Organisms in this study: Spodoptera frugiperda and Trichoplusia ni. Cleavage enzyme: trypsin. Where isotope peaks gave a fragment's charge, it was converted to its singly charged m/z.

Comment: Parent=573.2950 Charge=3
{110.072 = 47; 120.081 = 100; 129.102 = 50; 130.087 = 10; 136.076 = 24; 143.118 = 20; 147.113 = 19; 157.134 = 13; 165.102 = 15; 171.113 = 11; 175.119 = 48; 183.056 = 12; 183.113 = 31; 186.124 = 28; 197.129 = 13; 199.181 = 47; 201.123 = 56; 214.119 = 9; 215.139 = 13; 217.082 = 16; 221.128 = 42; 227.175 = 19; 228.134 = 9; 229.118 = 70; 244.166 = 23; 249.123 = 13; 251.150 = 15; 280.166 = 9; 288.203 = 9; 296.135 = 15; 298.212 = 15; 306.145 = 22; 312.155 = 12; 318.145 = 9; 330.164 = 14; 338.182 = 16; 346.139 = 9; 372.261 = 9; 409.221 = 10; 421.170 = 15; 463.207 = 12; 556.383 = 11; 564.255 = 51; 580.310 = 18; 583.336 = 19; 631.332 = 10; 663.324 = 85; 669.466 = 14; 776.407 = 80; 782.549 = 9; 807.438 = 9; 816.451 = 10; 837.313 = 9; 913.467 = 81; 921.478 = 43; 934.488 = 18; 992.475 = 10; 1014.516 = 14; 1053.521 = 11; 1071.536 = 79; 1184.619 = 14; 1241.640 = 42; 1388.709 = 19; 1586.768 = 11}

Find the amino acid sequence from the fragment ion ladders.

The neutral mass is 1716.863 Da for the 3+ precursor at m/z 573.2950.

y series read C-terminus first; origin at water plus a proton (19.018):
y1 175.119: +156.101 = R
y3 463.207: +288.088 = a gap that may be C(+57.02) + Q (this step gives no order)
y4 564.255: +101.048 = T
y5 663.324: +99.069 = V
y6 776.407: +113.083 = L/I
y7 913.467: +137.060 = H
y8 1014.516: +101.049 = T
y9 1071.536: +57.020 = G
y10 1184.619: +113.083 = L/I
y11 1241.640: +57.021 = G
y12 1388.709: +147.069 = F
Interval from the last y ion to the full peptide (MH+): 329.16 = an unresolved gap

In the b series, reading runs from the N-terminus and begins at a proton (1.007):
b2 229.118: +228.111 = a gap that may be D + L/I, or E + V, or M + P (this step gives no order)
b3 330.164: +101.046 = T

Together the steps give [gap 228.111]TFGLGTHLVT[gap 288.088]R, with each open stretch written as its mass. L is written for L/I.

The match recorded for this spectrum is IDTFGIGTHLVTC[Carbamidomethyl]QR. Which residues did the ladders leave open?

Gap 228.111 -> ID (228.111)
Gap 288.088 -> C[Carbamidomethyl]Q (288.089)
Its calculated mass is 1716.862 Da, and the precursor gives 1716.863.

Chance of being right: 99%
Fragment ions:
  110.07 immonium H
  120.08 immonium F
  143.12 int(GI-28)
  171.11 int(GI)
  175.12 y1
  201.12 a2
  217.08 int(DT)
  221.13 int(TF-28)
  228.13 int(GIG)
  229.12 b2
  249.12 int(TF)
  251.15 int(HL)
  296.14 int(GTH)
  306.15 int(TFG)
  312.16 b3-18
  330.16 b3
  409.22 int(IGTH)
  421.17 int(DTFG)
  463.21 y3
  564.26 y4
  663.32 y5
  776.41 y6
  913.47 y7
  1014.52 y8
  1053.52 y9-18
  1071.54 y9
  1184.62 y10
  1241.64 y11
  1388.71 y12
  1586.77 y14-18